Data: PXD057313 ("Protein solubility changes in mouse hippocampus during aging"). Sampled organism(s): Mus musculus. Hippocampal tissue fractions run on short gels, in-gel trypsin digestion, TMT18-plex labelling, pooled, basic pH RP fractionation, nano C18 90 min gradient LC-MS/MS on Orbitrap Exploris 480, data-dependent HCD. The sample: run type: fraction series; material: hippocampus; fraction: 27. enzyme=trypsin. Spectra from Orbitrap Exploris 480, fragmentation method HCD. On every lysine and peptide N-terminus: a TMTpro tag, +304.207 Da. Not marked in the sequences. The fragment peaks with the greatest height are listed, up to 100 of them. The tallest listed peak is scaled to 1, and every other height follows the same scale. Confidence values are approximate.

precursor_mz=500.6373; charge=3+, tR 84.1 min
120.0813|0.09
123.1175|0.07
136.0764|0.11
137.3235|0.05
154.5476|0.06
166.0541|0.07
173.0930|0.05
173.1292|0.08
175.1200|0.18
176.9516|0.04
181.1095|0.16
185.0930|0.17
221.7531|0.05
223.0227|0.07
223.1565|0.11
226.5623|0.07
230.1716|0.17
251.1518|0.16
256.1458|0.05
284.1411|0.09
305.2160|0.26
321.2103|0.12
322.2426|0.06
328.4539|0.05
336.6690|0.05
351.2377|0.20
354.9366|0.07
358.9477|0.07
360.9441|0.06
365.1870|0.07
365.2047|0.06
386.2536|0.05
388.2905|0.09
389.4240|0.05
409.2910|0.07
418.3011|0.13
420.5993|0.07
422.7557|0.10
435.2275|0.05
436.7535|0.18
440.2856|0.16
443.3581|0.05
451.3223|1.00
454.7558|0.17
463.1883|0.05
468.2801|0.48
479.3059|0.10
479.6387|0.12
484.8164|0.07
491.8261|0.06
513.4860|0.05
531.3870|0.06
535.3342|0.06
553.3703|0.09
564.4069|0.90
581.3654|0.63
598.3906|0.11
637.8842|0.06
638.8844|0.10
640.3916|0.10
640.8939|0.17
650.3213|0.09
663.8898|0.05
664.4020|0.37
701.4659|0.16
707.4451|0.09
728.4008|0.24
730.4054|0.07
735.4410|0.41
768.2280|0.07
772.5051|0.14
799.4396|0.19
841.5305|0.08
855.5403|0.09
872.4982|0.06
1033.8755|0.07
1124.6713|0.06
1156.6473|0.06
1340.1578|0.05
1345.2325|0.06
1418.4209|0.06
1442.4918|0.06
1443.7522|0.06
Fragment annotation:
y1 451.3223
y2 564.4069
y3 701.4659
y3 2+ 351.2377
y4 772.5051
b1 468.2801
b2 581.3654
b3 728.4008
b4 799.4396
y5-CH4SO 855.5403
b3-CH4SO 664.4020
b4-CH4SO 735.4410
b5-CH4SO 872.4982
a1 440.2856
a2 553.3703
p-CH4SO 3+ 479.3059
immonium Y 136.0764
tag ion 305.2160
p-CH4SO 3+ 13C 479.6387
Best candidate: YLM(ox)AHLK [99%]
Theoretical neutral mass: 1498.8827 Da | Matched intensity: 52% | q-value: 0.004 | Protein's organism: Mus musculus